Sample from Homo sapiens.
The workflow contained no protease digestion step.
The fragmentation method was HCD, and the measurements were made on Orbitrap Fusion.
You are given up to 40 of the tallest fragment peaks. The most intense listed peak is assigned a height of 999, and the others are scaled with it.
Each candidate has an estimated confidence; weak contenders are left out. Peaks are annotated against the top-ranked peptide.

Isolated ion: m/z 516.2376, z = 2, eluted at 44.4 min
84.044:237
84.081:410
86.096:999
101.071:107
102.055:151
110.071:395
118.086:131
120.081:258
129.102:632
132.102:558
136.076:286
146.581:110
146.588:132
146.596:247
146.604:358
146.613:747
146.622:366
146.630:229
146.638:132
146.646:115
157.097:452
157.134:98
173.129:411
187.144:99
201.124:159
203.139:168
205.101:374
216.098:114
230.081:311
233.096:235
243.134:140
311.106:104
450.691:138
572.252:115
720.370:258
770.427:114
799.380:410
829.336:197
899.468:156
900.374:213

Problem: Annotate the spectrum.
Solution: immonium L/I = 86.096, y1 = 132.102, y7 = 799.380, immonium H = 110.071, a2 = 205.101, immonium E-H2O = 84.044, b2 = 233.096, b8 = 900.374, b7 = 829.336, y2 = 203.139, immonium E = 102.055, b8 2+ = 450.691, y5 = 572.252, immonium Q = 101.071

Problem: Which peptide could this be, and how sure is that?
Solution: TMVQHCEAL (99%)

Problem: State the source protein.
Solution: GPN-loop GTPase 3 (GPN3, Q9UHW5), residues 22 to 30.

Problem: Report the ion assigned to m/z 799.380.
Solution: The signal at m/z 799.380 is annotated y7: the last 7 residues (VQHCEAL), charge 1+.

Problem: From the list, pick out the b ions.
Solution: b2, b7 and b8.